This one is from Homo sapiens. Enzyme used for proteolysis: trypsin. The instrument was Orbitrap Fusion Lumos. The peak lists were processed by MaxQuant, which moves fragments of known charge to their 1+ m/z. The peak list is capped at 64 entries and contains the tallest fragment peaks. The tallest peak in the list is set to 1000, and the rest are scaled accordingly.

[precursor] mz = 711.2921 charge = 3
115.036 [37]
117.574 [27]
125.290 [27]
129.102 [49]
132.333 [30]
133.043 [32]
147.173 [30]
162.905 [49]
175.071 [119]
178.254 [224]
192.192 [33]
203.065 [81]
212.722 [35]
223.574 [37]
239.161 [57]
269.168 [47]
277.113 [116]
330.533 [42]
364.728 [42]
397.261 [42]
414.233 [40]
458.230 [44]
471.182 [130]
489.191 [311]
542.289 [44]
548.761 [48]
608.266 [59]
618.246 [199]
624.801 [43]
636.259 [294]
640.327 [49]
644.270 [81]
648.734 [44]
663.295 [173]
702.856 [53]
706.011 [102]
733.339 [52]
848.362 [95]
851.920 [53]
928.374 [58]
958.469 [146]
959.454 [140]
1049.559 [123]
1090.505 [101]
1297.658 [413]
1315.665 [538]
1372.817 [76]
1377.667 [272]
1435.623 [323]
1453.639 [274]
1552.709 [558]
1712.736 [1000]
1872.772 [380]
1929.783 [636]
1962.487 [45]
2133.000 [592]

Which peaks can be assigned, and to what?
414.233 y3, 542.289 y4, 959.454 y8, 548.761 y9^2, 663.295 y11^2, 1453.639 y12, 1552.709 y13, 1712.736 y14, 1872.772 y15, 1929.783 y16, 203.065 b2, 1435.623 y12-18, 848.362 y14-17^2, 928.374 y15-17^2, 175.071 a2, 133.043 C(cam) immonium

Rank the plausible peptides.
#1 DSGC[Carbamidomethyl]C[Carbamidomethyl]VQNDHSGC[Carbamidomethyl]IQTQR[Label:13C(6)15N(4)], probability 99%